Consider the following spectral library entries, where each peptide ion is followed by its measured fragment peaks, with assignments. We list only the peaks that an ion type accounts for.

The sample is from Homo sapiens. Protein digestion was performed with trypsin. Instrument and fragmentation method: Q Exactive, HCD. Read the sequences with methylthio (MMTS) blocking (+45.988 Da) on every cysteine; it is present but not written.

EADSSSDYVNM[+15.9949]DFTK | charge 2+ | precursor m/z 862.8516
129.101 | 0.05 y1-H2O
136.075 | 0.08 imm Y
147.112 | 0.17 y1
157.060 | 0.19 internal SS-H2O
173.091 | 0.32 a2
175.070 | 0.28 internal SS
183.076 | 0.42 b2-H2O
185.055 | 0.05 internal DS-H2O
201.086 | 0.14 b2
203.066 | 0.28 internal DS
248.159 | 0.22 y2
272.086 | 0.15 internal DSS-H2O
290.096 | 0.05 internal DSS
298.102 | 0.59 b3-H2O
316.113 | 0.13 b3
377.113 | 0.07 internal NM[+15.9949]D
385.133 | 0.46 b4-H2O
395.228 | 0.31 y3
410.133 | 0.05 internal M[+15.9949]DF
472.167 | 0.13 b5-H2O
476.180 | 0.05 internal VNM[+15.9949]D
510.254 | 0.23 y4
593.291 | 0.15 y5-CH4SO
657.294 | 0.25 y5
674.223 | 0.05 b7-H2O
692.230 | 0.07 b7
707.334 | 0.51 y6-CH4SO
754.308 | 0.07 y6-NH3
771.332 | 1.00 y6
806.401 | 0.34 y7-CH4SO
870.399 | 0.54 y7
969.468 | 0.28 y8-CH4SO
1033.463 | 0.50 y8
1148.493 | 0.35 y9
1171.525 | 0.45 y10-CH4SO
1217.515 | 0.05 y10-H2O
1235.526 | 0.67 y10
1258.559 | 0.19 y11-CH4SO
1322.551 | 0.30 y11
1345.586 | 0.07 y12-CH4SO
1409.590 | 0.14 y12
1460.603 | 0.07 y13-CH4SO
1506.600 | 0.06 y13-H2O
ID confidence: firm

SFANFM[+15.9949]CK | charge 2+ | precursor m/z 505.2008
84.081 | 0.14 imm K-NH3
87.056 | 0.06 imm N
120.081 | 0.38 imm F
129.102 | 0.26 y1-H2O
130.086 | 0.10 y1-NH3
147.112 | 0.15 y1
207.112 | 1.00 a2
235.107 | 0.21 b2
296.109 | 0.04 y2
333.154 | 0.04 internal FAN
443.145 | 0.04 y3
526.215 | 0.04 y4-CH4SO
590.210 | 0.06 y4
640.255 | 0.04 y5-CH4SO
704.252 | 0.06 y5
711.293 | 0.16 y6-CH4SO
775.291 | 0.16 y6
ID confidence: firm

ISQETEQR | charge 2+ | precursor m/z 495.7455
74.061 | 0.05 imm T
84.045 | 0.09 imm E-H2O
86.097 | 1.00 imm L/I
101.071 | 0.17 imm Q
112.087 | 0.02 imm R-NH3
173.129 | 0.17 a2
175.119 | 0.12 y1
201.123 | 0.10 b2
303.177 | 0.14 y2
311.170 | 0.03 b3-H2O
386.682 | 0.18 y6-H2O²⁺
432.222 | 0.05 y3
533.270 | 0.15 y4
662.310 | 0.19 y5
790.369 | 0.14 y6
877.401 | 0.24 y7
ID confidence: firm

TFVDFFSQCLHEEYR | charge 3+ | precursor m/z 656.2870
175.118 | 0.06 y1
221.128 | 1.00 a2
235.108 | 0.08 internal FS
249.123 | 0.24 b2
263.102 | 0.06 internal DF
338.182 | 0.14 y2
362.170 | 0.07 internal FVD
596.269 | 0.06 y4
605.755 | 0.05 y9²⁺
606.256 | 0.06 y9²⁺ isotope
679.291 | 0.12 y10²⁺
733.329 | 0.22 y5
752.818 | 0.09 y11²⁺
810.332 | 0.07 y12²⁺
846.408 | 0.05 y6
995.403 | 0.19 y7
1210.504 | 0.27 y9
ID confidence: firm